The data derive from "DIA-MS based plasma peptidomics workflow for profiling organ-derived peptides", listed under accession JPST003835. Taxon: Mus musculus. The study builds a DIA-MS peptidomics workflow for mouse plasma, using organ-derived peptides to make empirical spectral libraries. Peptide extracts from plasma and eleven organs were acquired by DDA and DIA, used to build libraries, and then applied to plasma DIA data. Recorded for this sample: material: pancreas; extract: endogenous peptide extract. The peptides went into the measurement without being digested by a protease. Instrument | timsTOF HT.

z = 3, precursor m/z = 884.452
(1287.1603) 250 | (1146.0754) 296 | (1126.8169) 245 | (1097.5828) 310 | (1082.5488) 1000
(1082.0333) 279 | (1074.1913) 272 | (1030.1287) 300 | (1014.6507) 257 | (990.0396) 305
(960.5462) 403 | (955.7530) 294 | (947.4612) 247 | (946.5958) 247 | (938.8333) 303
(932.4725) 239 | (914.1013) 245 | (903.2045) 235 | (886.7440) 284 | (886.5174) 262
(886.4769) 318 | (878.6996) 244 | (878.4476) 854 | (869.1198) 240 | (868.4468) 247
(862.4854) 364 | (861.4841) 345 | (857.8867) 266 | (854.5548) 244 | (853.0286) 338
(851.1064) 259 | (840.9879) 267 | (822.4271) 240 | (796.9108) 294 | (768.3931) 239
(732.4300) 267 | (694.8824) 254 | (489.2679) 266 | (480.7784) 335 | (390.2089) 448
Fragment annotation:
m/z 390.2089: y3+
m/z 732.4300: y6+
m/z 861.4841: y7+
m/z 960.5462: y8+
m/z 480.7784: y8++
m/z 694.8824: y11++
m/z 1082.0333: y19++
m/z 1146.0754: y20++
m/z 489.2679: b5+
m/z 932.4725: b10+
m/z 878.4476: precursor-H2O+++
m/z 862.4854: y7+ M+1
Proposed peptide: TSATKGTGLDEAMEWLVETLKSRQ
Certainty: probable, 90%
Could also be: none
Modified residues: none | Elemental formula: C113H187N31O40S | Protein's organism: Mus musculus | Order taken from the database: T1-T4, G6-D10, E11-M13, E14-L16, T19-K21, S22-Q24